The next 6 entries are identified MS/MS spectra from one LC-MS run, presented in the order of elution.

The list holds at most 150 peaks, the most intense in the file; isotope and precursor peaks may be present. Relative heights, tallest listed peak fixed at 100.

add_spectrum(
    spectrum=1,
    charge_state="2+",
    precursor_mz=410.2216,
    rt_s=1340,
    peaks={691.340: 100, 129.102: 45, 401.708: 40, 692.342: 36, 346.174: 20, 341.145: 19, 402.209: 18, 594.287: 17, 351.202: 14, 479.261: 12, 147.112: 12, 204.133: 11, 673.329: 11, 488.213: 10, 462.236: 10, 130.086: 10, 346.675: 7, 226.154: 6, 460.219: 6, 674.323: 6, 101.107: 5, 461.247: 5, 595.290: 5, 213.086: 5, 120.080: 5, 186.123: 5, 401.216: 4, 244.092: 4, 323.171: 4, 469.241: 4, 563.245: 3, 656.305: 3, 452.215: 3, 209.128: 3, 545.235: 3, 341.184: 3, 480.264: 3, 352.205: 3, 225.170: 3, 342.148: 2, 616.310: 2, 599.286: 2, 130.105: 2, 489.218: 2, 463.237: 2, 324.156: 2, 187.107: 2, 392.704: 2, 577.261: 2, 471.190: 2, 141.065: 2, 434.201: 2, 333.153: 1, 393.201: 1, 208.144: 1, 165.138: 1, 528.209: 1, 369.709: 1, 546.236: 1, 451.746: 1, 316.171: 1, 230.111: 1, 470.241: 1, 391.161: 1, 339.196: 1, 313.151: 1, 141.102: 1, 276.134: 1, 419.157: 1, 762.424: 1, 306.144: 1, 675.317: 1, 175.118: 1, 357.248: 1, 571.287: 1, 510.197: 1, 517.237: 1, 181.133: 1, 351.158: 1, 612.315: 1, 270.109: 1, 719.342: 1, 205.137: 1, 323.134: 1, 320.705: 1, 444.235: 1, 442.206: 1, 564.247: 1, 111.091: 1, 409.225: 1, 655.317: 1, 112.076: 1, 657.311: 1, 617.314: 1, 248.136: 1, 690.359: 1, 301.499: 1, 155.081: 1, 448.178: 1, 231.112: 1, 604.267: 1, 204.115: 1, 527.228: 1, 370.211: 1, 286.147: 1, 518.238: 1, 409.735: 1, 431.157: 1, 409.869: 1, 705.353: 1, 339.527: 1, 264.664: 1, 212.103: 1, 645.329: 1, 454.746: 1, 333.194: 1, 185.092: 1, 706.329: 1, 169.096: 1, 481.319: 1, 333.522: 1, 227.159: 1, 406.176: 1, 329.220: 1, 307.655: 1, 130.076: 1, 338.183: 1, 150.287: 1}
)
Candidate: KPDQFGK
ID confidence: 99%
Also possible: none close
Mods: none | Theoretical neutral mass: 818.4287 Da | Explained intensity: 86% | Neutral mass: 818.429 Da
Peaks accounted for: 147.11 is y_1, 204.13 is y_2, 351.20 is y_3, 479.26 is y_4, 594.29 is y_5, 691.34 is y_6, 346.17 is y_6++, 226.15 is b_2, 341.18 is b_3, 469.24 is b_4, 616.31 is b_5, 673.33 is b_6, 129.10 is y_1-H2O, 130.09 is y_1-NH3, 186.12 is y_2-H2O, 187.11 is y_2-NH3, 333.19 is y_3-H2O, 461.25 is y_4-H2O, 462.24 is y_4-NH3, 577.26 is y_5-NH3, 208.14 is b_2-H2O, 209.13 is b_2-NH3, 323.17 is b_3-H2O, 324.16 is b_3-NH3, 452.22 is b_4-NH3, 599.29 is b_5-NH3, 655.32 is b_6-H2O, 656.31 is b_6-NH3, 101.11 is a_1, 401.22 is prec-H2O++, 401.71 is prec-NH3++, 185.09 is internal-PD-CO, 213.09 is internal-PD, 244.09 is internal-DQ, 276.13 is internal-QF, 333.15 is internal-QFG, 341.15 is internal-PDQ, 391.16 is internal-DQF, 488.21 is internal-PDQF, 545.24 is internal-PDQFG, 120.08 is immonium F, 130.11 is y_1-H2O iso1, 205.14 is y_2 iso1, 227.16 is b_2 iso1, 342.15 is internal-PDQ iso1, 346.68 is y_6++ iso1, 352.21 is y_3 iso1, 402.21 is prec-NH3++ iso1, 463.24 is y_4-NH3 iso1, 470.24 is b_4 iso1, 480.26 is y_4 iso1, 489.22 is internal-PDQF iso1, 546.24 is internal-PDQFG iso1, 595.29 is y_5 iso1, 617.31 is b_5 iso1, 657.31 is b_6-NH3 iso1, 692.34 is y_6 iso1

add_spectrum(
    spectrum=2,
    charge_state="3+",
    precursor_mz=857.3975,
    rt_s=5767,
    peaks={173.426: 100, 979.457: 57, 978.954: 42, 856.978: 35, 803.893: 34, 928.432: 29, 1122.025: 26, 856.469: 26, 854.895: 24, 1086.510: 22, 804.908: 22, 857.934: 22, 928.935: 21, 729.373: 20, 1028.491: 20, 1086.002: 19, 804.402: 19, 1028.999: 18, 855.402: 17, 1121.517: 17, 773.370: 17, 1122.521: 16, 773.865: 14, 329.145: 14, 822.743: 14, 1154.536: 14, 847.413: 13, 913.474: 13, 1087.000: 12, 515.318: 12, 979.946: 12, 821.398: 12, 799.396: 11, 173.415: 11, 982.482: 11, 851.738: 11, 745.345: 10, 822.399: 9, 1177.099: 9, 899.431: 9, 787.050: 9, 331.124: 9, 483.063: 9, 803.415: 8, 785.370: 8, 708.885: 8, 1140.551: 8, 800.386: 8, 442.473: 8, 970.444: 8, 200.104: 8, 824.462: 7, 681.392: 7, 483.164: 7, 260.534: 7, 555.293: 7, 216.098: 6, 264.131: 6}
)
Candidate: AGAEADVTFYGDLEDEEDKPVATK
ID confidence: 90%
Also possible: none close
Mods: none | Theoretical neutral mass: 2569.1708 Da | Explained intensity: 41% | Protein match: DUF2611 domain-containing protein (WMQ36_04110, A0ABV1D185) | Neutral mass: 2569.171 Da
Peaks accounted for: 515.32 is y_5, 773.37 is y_14++, 854.90 is y_15++, 928.43 is y_16++, 978.95 is y_17++, 1028.49 is y_18++, 1086.00 is y_19++, 1121.52 is y_20++, 200.10 is b_3, 329.15 is b_4, 970.44 is y_17-NH3++, 773.87 is y_14++ iso1, 855.40 is y_15++ iso1, 928.94 is y_16++ iso1, 979.46 is y_17++ iso1, 1029.00 is y_18++ iso1, 1086.51 is y_19++ iso1, 1122.03 is y_20++ iso1, 1122.52 is y_20++ iso2

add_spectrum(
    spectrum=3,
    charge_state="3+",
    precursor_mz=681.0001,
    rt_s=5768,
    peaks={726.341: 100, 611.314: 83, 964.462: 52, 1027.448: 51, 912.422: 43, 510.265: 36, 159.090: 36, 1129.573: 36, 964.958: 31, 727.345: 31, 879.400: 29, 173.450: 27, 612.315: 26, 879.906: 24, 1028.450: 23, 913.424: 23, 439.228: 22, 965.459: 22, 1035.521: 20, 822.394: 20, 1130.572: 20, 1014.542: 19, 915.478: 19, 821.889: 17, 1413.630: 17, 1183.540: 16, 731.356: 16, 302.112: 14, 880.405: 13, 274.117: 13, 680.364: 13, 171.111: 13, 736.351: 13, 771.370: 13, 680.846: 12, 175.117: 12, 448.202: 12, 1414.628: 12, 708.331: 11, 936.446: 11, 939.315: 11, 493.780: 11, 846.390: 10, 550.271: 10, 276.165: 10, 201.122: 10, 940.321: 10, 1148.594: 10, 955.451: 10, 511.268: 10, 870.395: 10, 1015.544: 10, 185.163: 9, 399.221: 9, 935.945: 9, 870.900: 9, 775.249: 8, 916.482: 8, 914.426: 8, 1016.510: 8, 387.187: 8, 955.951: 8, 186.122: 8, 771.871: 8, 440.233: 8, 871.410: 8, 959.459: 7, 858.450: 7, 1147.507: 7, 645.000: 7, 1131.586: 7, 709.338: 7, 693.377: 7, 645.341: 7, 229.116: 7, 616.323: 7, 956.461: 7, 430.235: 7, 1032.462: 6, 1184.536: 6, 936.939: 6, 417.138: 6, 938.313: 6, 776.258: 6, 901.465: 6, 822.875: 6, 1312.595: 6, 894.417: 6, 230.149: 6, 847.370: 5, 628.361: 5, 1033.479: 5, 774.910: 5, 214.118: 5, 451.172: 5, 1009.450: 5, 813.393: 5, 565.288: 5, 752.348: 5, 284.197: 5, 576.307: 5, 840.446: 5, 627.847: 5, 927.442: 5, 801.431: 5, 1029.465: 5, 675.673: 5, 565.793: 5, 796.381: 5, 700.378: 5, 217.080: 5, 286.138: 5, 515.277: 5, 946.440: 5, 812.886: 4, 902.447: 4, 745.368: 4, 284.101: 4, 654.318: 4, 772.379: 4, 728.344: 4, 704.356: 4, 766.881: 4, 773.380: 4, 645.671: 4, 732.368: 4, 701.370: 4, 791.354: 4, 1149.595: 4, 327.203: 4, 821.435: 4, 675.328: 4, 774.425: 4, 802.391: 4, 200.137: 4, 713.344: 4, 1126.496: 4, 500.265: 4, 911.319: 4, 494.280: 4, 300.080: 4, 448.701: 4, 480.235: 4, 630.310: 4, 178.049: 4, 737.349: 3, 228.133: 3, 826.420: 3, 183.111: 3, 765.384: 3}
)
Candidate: LGIDTKTEGVDWDTAYTR
ID confidence: 99%
Also possible: none close
Mods: none | Theoretical neutral mass: 2039.9800 Da | Explained intensity: 72% | Protein match: ABC transporter, substrate-binding protein, family 5 (CLOSTASPAR_05210, C0D7G3) | Neutral mass: 2039.978 Da
Peaks accounted for: 175.12 is y_1, 276.17 is y_2, 439.23 is y_3, 510.27 is y_4, 611.31 is y_5, 726.34 is y_6, 912.42 is y_7, 1027.45 is y_8, 1126.50 is y_9, 1183.54 is y_10, 1312.60 is y_11, 1413.63 is y_12, 771.37 is y_13++, 821.89 is y_14++, 879.40 is y_15++, 935.95 is y_16++, 964.46 is y_17++, 171.11 is b_2, 284.20 is b_3, 399.22 is b_4, 500.27 is b_5, 628.36 is b_6, 858.45 is b_8, 915.48 is b_9, 1014.54 is b_10, 1129.57 is b_11, 565.29 is b_11++, 708.33 is y_6-H2O, 894.42 is y_7-H2O, 448.20 is y_7-NH3++, 1009.45 is y_8-H2O, 812.89 is y_14-H2O++, 870.40 is y_15-H2O++, 927.44 is y_16-NH3++, 955.45 is y_17-H2O++, 840.45 is b_8-H2O, 675.33 is prec-NH3+++, 201.12 is internal-ID-CO, 217.08 is internal-DT, 229.12 is internal-ID, 230.15 is internal-TK, 274.12 is internal-DW-CO, 286.14 is internal-GID, 302.11 is internal-DW, 387.19 is internal-GIDT, 417.14 is internal-DWD, 159.09 is immonium W, 440.23 is y_3 iso1, 448.70 is y_7-NH3++ iso1, 511.27 is y_4 iso1, 565.79 is b_11++ iso1, 612.32 is y_5 iso1, 709.34 is y_6-H2O iso1, 727.35 is y_6 iso1, 728.34 is y_6 iso2, 771.87 is y_13++ iso1, 772.38 is y_13++ iso2, 813.39 is y_14-H2O++ iso1, 822.39 is y_14++ iso1, 870.90 is y_15-H2O++ iso1, 871.41 is y_15-H2O++ iso2, 879.91 is y_15++ iso1, 880.41 is y_15++ iso2, 913.42 is y_7 iso1, 914.43 is y_7 iso2, 916.48 is b_9 iso1, 936.45 is y_16++ iso1, 936.94 is y_16++ iso2, 955.95 is y_17-H2O++ iso1, 956.46 is y_17-H2O++ iso2, 964.96 is y_17++ iso1, 965.46 is y_17++ iso2, 1015.54 is b_10 iso1, 1028.45 is y_8 iso1, 1130.57 is b_11 iso1, 1184.54 is y_10 iso1, 1414.63 is y_12 iso1

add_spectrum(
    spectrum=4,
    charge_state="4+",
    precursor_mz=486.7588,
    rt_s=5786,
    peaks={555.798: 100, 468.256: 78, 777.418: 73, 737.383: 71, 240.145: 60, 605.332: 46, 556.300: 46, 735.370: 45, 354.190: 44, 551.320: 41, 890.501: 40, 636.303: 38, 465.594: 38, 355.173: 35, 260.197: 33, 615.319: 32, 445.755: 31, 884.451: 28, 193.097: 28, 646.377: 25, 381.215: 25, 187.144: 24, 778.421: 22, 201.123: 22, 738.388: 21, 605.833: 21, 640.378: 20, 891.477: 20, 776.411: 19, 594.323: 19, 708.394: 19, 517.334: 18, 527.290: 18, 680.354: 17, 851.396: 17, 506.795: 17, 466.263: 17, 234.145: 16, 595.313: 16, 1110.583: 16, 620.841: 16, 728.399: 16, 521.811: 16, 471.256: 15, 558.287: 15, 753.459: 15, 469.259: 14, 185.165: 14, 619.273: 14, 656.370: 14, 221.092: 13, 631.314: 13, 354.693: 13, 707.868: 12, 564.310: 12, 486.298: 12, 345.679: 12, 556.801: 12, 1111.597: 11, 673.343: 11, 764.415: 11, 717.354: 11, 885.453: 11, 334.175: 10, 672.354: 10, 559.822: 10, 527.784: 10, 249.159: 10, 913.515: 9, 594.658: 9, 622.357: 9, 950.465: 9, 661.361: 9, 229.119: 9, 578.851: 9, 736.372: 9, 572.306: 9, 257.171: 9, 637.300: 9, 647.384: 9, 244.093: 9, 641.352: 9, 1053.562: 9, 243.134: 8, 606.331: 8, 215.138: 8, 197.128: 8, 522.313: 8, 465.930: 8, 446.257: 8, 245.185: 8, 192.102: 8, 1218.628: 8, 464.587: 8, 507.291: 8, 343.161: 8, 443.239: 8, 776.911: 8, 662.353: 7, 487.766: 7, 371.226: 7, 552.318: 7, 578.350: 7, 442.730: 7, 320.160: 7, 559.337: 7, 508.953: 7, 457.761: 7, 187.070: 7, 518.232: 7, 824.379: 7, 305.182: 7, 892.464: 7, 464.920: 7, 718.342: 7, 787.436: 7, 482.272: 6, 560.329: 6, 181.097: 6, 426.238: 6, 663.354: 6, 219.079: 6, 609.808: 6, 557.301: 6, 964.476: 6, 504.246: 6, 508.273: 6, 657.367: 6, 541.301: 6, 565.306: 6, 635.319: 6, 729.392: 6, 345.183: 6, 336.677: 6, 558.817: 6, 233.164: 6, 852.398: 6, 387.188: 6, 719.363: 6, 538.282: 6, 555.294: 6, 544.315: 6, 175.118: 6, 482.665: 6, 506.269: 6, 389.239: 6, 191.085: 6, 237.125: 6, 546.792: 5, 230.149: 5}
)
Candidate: YTKENVVGYLMEKEIK
ID confidence: 99%
Also possible: none close
Mods: none | Theoretical neutral mass: 1943.0074 Da | Explained intensity: 36% | Neutral mass: 1943.006 Da
Peaks accounted for: 260.20 is y_2, 389.24 is y_3, 517.33 is y_4, 646.38 is y_5, 777.42 is y_6, 890.50 is y_7, 445.76 is y_7++, 1053.56 is y_8, 527.29 is y_8++, 1110.58 is y_9, 555.80 is y_9++, 605.33 is y_10++, 776.41 is y_13++, 594.32 is y_15+++, 636.30 is b_5, 735.37 is b_6, 371.23 is y_3-H2O, 546.79 is y_9-H2O++, 504.25 is b_4-H2O, 619.27 is b_5-NH3, 717.35 is b_6-H2O, 718.34 is b_6-NH3, 237.13 is a_2, 320.16 is internal-VGY, 334.18 is internal-GYL, 343.16 is internal-ENV, 387.19 is internal-EKE, 471.26 is internal-KENV, 518.23 is internal-MEKE, 446.26 is y_7++ iso1, 556.30 is y_9++ iso1, 556.80 is y_9++ iso2, 557.30 is y_9++ iso3, 594.66 is y_15+++ iso1, 605.83 is y_10++ iso1, 606.33 is y_10++ iso2, 647.38 is y_5 iso1, 736.37 is b_6 iso1, 776.91 is y_13++ iso1, 778.42 is y_6 iso1

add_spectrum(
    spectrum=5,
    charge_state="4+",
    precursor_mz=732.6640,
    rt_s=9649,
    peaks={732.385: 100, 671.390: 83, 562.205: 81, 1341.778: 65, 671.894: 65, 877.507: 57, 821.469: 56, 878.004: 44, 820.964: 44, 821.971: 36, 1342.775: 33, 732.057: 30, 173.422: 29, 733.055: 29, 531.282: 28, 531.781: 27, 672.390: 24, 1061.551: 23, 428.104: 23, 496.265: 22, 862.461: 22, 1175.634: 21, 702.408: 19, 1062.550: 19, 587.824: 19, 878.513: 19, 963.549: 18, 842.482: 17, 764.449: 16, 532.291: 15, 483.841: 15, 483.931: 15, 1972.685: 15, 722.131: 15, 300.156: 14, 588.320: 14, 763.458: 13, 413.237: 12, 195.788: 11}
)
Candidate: LYRPFNAQALIDAIPDTVKVISVLDR
ID confidence: 90%
Also possible: none close
Mods: none | Theoretical neutral mass: 2926.6280 Da | Explained intensity: 61% | Protein match: Pyruvate:ferredoxin (Flavodoxin) oxidoreductase (nifJ, A0ABV1D9L2) | Neutral mass: 2926.627 Da
Peaks accounted for: 702.41 is y_6, 1341.78 is y_12, 671.39 is y_12++, 763.46 is y_14++, 820.96 is y_15++, 877.51 is y_16++, 862.46 is b_7, 1061.55 is b_9, 531.28 is b_9++, 587.82 is b_10++, 842.48 is b_23+++, 300.16 is internal-IDA, 531.78 is b_9++ iso1, 588.32 is b_10++ iso1, 671.89 is y_12++ iso1, 672.39 is y_12++ iso2, 821.47 is y_15++ iso1, 821.97 is y_15++ iso2, 878.00 is y_16++ iso1, 878.51 is y_16++ iso2, 1062.55 is b_9 iso1, 1342.78 is y_12 iso1

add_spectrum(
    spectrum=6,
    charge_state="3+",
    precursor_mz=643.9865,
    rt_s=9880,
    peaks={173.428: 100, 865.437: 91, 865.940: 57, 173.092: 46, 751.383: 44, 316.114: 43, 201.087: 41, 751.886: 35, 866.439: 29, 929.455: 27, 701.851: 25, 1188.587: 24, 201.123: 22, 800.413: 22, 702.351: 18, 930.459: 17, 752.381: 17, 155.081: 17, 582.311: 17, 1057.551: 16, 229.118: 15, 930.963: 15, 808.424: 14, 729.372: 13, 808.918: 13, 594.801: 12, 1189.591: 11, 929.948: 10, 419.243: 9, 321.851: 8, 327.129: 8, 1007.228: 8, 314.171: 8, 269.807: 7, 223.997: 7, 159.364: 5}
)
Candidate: AEDIVDVMKEAFYLMR
ID confidence: 99%
Also possible: none close
Mods: none | Theoretical neutral mass: 1928.9376 Da | Explained intensity: 76% | Protein match: Glyoxylate carboligase (ABID13_002831, A0AA41K554) | Neutral mass: 1928.938 Da
Peaks accounted for: 419.24 is y_3, 582.31 is y_4, 729.37 is y_5, 800.41 is y_6, 929.46 is y_7, 1057.55 is y_8, 1188.59 is y_9, 594.80 is y_9++, 701.85 is y_11++, 751.38 is y_12++, 865.44 is y_14++, 201.09 is b_2, 316.11 is b_3, 173.09 is a_2, 201.12 is internal-DI-CO, 229.12 is internal-DI, 314.17 is internal-VDV, 702.35 is y_11++ iso1, 751.89 is y_12++ iso1, 752.38 is y_12++ iso2, 865.94 is y_14++ iso1, 866.44 is y_14++ iso2, 930.46 is y_7 iso1, 1189.59 is y_9 iso1

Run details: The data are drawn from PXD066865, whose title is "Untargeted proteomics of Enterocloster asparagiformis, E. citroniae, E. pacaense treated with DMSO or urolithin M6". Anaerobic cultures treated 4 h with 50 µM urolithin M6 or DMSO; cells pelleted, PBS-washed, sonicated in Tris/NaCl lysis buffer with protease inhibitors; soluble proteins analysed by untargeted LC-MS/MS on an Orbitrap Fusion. The sample: material: cell lysate; treatment: vehicle (DMSO); time: 4 h. The proteins were cleaved with trypsin. What were the spectra measured on? Orbitrap Fusion.